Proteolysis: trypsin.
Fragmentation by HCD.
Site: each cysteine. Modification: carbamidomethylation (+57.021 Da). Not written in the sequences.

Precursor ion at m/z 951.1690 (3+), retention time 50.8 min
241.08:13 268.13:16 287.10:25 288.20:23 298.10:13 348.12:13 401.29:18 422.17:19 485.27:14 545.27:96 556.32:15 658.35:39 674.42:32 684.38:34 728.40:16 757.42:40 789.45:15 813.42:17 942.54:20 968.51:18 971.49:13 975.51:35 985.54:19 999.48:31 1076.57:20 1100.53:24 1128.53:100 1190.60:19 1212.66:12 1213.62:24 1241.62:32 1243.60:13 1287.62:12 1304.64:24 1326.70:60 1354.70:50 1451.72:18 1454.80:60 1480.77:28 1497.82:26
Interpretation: RASQLQEGEEILPSTGGIGK[Carbamyl]VLPSGER, 35%
Identified fragments: 1128.53 -> b10; 545.27 -> y5; 1326.70 -> a12; 1354.70 -> b12; 757.42 -> y7; 658.35 -> y6; 684.38 -> b6; 1241.62 -> b11; 999.48 -> b9; 1480.77 -> y15-NH3; 1497.82 -> y15; 1100.53 -> a10; 1213.62 -> a11; 985.54 -> y9; 968.51 -> y9-NH3; 813.42 -> b7; 556.32 -> b5; 971.49 -> a9; 1212.66 -> y12